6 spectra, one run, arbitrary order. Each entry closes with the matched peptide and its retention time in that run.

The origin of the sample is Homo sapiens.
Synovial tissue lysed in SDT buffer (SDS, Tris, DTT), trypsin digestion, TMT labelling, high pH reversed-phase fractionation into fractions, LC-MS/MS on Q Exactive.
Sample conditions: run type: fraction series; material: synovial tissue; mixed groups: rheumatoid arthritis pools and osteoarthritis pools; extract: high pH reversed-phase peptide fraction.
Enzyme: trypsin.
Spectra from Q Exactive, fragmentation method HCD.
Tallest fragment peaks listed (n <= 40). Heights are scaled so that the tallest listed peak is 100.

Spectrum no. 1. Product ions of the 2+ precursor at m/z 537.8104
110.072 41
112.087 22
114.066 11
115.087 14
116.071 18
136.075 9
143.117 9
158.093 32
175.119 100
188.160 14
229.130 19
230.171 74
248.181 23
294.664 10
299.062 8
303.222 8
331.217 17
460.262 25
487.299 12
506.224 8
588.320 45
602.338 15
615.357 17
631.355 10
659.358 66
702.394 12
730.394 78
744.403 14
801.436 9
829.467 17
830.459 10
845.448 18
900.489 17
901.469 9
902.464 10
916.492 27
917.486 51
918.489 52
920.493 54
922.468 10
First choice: [+229.1629]-TEQAAVAR
Assignment confidence: 99%
Also possible: nothing close
What each peak is: 112.087 imm R-17; 158.093 y1-17; 175.119 y1; 229.130 y2-17; 230.171 whole tag; 303.222 a1; 331.217 b1; 460.262 b2; 487.299 y5; 588.320 b3; 615.357 y6; 659.358 b4; 730.394 b5; 744.403 y7; 829.467 b6
Recorded at 12.6 min

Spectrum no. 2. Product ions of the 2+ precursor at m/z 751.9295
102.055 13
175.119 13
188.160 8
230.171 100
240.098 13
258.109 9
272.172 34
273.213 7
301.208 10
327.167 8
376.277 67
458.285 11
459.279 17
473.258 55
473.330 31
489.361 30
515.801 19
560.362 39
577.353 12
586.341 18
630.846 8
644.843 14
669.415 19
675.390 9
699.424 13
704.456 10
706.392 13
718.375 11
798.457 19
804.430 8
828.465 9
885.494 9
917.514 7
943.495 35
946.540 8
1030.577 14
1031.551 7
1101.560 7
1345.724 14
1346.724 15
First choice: [+229.1629]-AGDLLEDSPK[+229.1629]
Assignment confidence: 99%
Also possible: nothing close
What each peak is: 102.055 imm E; 230.171 whole tag; 273.213 a1; 301.208 b1; 376.277 y1; 473.258 b3; 473.330 y2; 515.801 y7^2; 560.362 y3; 586.341 b4; 675.390 y4; 699.424 b5; 804.430 y5; 828.465 b6; 917.514 y6; 943.495 b7
Recorded at 31.9 min

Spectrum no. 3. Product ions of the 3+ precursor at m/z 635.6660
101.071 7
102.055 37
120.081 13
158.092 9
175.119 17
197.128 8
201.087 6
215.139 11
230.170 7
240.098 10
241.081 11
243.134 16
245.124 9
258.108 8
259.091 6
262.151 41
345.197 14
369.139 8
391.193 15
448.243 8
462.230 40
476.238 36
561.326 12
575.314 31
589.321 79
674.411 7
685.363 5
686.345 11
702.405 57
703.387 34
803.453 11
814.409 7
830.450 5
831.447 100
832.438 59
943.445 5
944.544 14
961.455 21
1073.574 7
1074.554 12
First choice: [+229.1629]-DMLLELEEQLAESR
Assignment confidence: 99%
Also possible: nothing close
What each peak is: 101.071 imm Q; 102.055 imm E; 158.092 y1-17; 175.119 y1; 201.087 internal-AE; 215.139 internal-LE-28; 230.170 whole tag; 240.098 internal-EQ-18; 241.081 internal-EE-18; 243.134 internal-LE; 245.124 y2-17; 258.108 internal-EQ; 259.091 internal-EE; 262.151 y2; 345.197 b1; 391.193 y3; 448.243 a2; 462.230 y4; 476.238 b2; 561.326 a3; 575.314 y5; 589.321 b3; 674.411 a4; 685.363 y6-18; 686.345 y6-17; 702.405 b4; 803.453 a5; 814.409 y7-18; 831.447 b5; 943.445 y8-18; 961.455 y8; 1073.574 b7
Recorded at 55.8 min

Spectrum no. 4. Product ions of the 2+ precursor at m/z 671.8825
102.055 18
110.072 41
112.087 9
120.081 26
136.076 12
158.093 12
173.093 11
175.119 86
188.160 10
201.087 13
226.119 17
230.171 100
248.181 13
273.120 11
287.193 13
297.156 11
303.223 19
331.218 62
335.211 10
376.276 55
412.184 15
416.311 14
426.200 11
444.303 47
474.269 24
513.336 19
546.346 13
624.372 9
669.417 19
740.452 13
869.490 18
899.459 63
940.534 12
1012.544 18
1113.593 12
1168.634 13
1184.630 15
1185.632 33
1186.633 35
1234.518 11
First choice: [+229.1629]-TLPQAEALDR
Assignment confidence: 99%
Also possible: nothing close
What each peak is: 102.055 imm E; 112.087 imm R-17; 158.093 y1-17; 173.093 internal-AE-28; 175.119 y1; 201.087 internal-AE; 226.119 internal-PQ; 230.171 whole tag; 273.120 y2-17; 297.156 internal-PQA; 303.223 a1; 331.218 b1; 416.311 a2; 426.200 internal-PQAE; 444.303 b2; 474.269 y4; 669.417 b4; 740.452 b5; 869.490 b6; 899.459 y8; 940.534 b7; 1012.544 y9; 1168.634 b9
Recorded at 27.1 min

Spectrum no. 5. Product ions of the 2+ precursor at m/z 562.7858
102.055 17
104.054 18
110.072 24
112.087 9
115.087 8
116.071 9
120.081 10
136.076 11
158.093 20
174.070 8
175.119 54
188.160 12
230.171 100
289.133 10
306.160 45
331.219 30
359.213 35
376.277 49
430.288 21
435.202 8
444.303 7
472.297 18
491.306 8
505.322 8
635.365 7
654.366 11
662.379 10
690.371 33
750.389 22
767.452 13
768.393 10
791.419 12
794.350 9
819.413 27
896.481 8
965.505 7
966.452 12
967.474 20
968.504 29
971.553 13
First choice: [+229.1629]-TVMEEMR
Assignment confidence: 99%
Also possible: nothing close
What each peak is: 102.055 imm E; 104.054 imm M; 112.087 imm R-17; 158.093 y1-17; 175.119 y1; 230.171 whole tag; 289.133 y2-17; 306.160 y2; 331.219 b1; 430.288 b2; 435.202 y3; 662.379 a4; 690.371 b4; 791.419 a5; 794.350 y6; 819.413 b5
Recorded at 22.7 min

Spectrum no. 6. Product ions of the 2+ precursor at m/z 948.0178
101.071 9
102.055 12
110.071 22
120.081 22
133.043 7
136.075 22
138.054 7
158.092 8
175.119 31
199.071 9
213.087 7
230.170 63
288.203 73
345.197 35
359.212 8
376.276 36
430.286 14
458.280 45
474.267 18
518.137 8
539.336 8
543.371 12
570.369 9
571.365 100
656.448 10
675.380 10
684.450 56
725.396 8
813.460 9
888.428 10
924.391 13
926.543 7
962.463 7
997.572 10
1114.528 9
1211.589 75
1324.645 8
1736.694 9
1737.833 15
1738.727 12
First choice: [+229.1629]-DILIPPEGELDADLR
Assignment confidence: 99%
Also possible: nothing close
What each peak is: 102.055 imm E; 158.092 y1-17; 175.119 y1; 230.170 whole tag; 288.203 y2; 345.197 b1; 430.286 a2; 458.280 b2; 474.267 y4; 543.371 a3; 571.365 b3; 684.450 b4; 1114.528 y10; 1211.589 y11
Recorded at 49.7 min